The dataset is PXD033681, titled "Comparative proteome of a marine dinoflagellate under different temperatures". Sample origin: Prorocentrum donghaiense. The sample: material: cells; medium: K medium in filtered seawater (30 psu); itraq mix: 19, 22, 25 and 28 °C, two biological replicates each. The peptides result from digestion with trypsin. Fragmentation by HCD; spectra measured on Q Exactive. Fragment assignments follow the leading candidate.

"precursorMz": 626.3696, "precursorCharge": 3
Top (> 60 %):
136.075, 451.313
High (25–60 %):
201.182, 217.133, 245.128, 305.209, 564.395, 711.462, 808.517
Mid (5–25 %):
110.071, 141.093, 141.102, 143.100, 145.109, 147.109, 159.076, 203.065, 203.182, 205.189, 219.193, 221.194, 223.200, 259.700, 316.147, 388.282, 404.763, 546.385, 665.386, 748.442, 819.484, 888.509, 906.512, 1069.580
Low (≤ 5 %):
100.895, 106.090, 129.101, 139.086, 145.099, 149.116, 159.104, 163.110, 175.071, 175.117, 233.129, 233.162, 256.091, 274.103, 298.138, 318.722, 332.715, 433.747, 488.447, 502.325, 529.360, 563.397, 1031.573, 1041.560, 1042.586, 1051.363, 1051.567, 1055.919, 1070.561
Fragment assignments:
imm. Y 136.08
internal AS 159.08
internal SD-CO 175.07
internal SD 203.07
internal PF-CO 217.13
internal PF 245.13
internal SDA-H2O 256.09
internal SDA 274.10
internal LSD-H2O 298.14
intact tag 305.21
internal LSD 316.15
y4++ 404.76
y1+ 451.31
b2-NH3+ 529.36
b2+ 546.39
y2+ 564.40
y3+ 711.46
b4+ 748.44
y4+ 808.52
b5+ 819.48
b6-H2O+ 888.51
b6+ 906.51
b7-H2O+ 1051.57
b7+ 1069.58
Sequence: K[iTRAQ8plex]LSDASYPFLK[iTRAQ8plex]
Chance of being right: 80%
Runners-up: [iTRAQ8plex]-KLSDASYPFLK[iTRAQ8plex] (confidence 15%)
The peaks do not settle the modification site.
Source protein: Peridinin-chlorophyll a-binding protein (PCP, A0A2U8YM09); Residues: 225-235; Precursor neutral mass: 1876.087 Da